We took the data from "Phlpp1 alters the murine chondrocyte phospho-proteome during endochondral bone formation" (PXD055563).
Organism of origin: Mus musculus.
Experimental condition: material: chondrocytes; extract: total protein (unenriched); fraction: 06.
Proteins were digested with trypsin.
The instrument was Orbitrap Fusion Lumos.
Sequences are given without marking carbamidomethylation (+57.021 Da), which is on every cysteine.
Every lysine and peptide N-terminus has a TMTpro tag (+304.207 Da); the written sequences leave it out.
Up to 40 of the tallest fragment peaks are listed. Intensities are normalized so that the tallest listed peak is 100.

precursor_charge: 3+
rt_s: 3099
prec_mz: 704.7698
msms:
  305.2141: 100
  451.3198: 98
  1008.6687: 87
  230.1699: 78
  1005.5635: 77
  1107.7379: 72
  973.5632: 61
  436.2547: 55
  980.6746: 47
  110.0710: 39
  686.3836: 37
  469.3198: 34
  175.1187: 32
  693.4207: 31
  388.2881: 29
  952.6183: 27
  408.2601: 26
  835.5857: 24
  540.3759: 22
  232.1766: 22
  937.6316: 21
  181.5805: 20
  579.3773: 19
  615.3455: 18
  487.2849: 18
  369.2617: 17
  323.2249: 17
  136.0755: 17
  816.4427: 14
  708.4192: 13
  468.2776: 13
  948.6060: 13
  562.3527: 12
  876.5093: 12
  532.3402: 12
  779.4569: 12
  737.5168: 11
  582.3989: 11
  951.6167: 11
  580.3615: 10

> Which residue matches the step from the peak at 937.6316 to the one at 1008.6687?
Gap of 71.0371 observed, consistent with residue mass 71.0371 for alanine (A).

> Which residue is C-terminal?
K, lysine.

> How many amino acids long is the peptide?
The peptide is 11 residues long.

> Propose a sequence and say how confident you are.
KVTAVPSQNQK
ID confidence: almost certain, 99%
Other candidates: n/a

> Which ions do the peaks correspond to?
305.21 → intact tag
451.32 → y1
1008.67 → b4
1005.56 → y6
1107.74 → b5
980.67 → a4
469.32 → b3²⁺
693.42 → y3
937.63 → b3
579.38 → y2
369.26 → b1²⁺
562.35 → y2-NH3
737.52 → b1